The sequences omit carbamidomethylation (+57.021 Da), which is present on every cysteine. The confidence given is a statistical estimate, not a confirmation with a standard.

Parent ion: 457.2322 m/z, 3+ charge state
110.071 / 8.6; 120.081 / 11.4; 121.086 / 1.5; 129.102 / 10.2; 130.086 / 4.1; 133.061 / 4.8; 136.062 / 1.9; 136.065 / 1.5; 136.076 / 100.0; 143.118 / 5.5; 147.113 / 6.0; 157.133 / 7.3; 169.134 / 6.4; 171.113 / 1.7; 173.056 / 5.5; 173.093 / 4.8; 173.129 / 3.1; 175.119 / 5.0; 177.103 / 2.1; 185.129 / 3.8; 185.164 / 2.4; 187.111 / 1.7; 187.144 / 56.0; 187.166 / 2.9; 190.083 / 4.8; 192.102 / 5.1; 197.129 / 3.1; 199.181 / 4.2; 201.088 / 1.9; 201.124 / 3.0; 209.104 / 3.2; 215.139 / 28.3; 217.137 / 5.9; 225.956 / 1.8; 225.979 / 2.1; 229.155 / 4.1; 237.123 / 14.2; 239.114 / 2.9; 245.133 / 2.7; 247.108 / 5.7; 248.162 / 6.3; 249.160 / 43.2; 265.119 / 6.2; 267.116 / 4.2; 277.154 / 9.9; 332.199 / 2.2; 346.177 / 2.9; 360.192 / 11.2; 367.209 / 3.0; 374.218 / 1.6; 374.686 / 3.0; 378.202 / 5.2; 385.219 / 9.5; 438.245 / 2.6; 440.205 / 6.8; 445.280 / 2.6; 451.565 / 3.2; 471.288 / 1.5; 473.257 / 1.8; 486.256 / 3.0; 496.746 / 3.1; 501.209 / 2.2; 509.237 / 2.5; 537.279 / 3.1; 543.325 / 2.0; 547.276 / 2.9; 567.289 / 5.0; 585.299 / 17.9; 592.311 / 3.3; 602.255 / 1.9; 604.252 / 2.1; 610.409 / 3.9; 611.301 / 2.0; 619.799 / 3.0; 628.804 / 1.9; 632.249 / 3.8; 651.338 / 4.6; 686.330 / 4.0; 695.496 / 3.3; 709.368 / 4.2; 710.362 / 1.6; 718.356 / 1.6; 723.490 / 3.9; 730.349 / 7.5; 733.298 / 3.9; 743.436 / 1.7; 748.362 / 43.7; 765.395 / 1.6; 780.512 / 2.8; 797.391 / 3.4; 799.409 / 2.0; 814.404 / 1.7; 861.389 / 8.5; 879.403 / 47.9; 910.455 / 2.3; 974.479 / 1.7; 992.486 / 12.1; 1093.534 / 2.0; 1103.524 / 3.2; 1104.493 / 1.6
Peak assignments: {"136.076": "imm. Y", "187.144": "int. TL-CO", "879.403": "y7", "748.362": "y6", "249.160": "a2", "215.139": "int. TL", "585.299": "y5", "237.123": "int. YT-CO", "992.486": "y8", "360.192": "b3-H2O", "129.102": "y1-H2O", "277.154": "b2", "385.219": "y3", "110.071": "imm. H", "861.389": "y7-H2O", "730.349": "y6-H2O", "440.205": "y7^2", "248.162": "y2", "265.119": "int. YT", "147.113": "y1", "217.137": "int. LM-CO", "247.108": "int. YT-H2O", "378.202": "b3", "567.289": "y5-H2O", "173.093": "int. EA-CO", "130.086": "y1-NH3", "209.104": "int. AH", "496.746": "y8^2", "197.129": "int. TL-H2O", "619.799": "y10-H2O^2", "367.209": "y3-H2O", "374.686": "y6^2", "239.114": "int. HT", "346.177": "int. TLM", "547.276": "y9^2", "245.133": "int. LM", "438.245": "y4-H2O", "501.209": "int. YEAH", "1093.534": "y9", "628.804": "y10^2", "201.088": "int. EA", "974.479": "y8-H2O"}
Peptide call: LYTLMYEAHTK 0.99
Calculated monoisotopic mass: 1368.6748 Da
Neutral mass: 1368.675 Da
Stretches of unproven order: E7-A8

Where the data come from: The biological source of the sample is Scophthalmus maximus. Experimental condition: material: liver lipid droplets; time: 48 hours post-injection; treatment: PBS injection (control). The protease here was trypsin. Acquisition details: instrument Q Exactive HF, fragmentation HCD.